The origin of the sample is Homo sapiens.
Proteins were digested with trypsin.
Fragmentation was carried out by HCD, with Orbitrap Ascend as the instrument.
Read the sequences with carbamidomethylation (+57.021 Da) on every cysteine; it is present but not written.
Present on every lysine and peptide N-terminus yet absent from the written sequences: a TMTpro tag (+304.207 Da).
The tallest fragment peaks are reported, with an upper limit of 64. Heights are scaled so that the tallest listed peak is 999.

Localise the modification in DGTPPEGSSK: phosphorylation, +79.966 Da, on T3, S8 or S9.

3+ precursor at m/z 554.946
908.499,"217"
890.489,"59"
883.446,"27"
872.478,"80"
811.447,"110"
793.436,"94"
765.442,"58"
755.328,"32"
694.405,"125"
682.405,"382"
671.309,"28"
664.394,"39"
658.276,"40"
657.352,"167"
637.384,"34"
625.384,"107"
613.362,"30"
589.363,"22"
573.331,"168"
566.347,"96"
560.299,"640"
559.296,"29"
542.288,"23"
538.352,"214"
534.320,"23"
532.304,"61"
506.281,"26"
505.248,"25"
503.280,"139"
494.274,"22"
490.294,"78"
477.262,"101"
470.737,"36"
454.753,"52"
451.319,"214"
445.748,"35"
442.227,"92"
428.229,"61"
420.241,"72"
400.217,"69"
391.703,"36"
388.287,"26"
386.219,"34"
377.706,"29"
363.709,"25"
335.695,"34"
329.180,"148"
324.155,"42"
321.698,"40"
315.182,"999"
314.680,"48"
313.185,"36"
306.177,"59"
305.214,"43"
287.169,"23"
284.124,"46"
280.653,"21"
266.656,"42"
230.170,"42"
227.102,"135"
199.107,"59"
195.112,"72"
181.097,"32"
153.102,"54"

y7^2 at 503.280, y4 at 682.405 and y6 at 908.499 can be matched with the modification on T3, but not with it on S8. For y2 at 538.352, y4 at 682.405 and y6 at 908.499, T3 gives a match and placement on S9 gives none. Assigned site T3: DGT[Phospho]PPEGSSK.

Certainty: 99%
Annotation: 451.319: y1 +K | 538.352: y2 +S | 625.384: y3 +S | 682.405: y4 +G | 811.447: y5 +E | 908.499: y6 +P | 454.753: y6^2 | 503.280: y7^2 +P | 420.241: b1 +D | 477.262: b2 +G | 658.276: b3 +T[Phospho] | 755.328: b4 +P | 664.394: y4-18 | 793.436: y5-18 | 890.489: y6-18 | 445.748: y6-18^2 | 494.274: y7-18^2 | 560.299: b3-98 | 657.352: b4-98 | 883.446: b6-98 | 195.112: int(PP) | 199.107: int(PE-28) | 227.102: int(PE) | 284.124: int(PEG) | 324.155: int(PPE) | 305.214: tag ion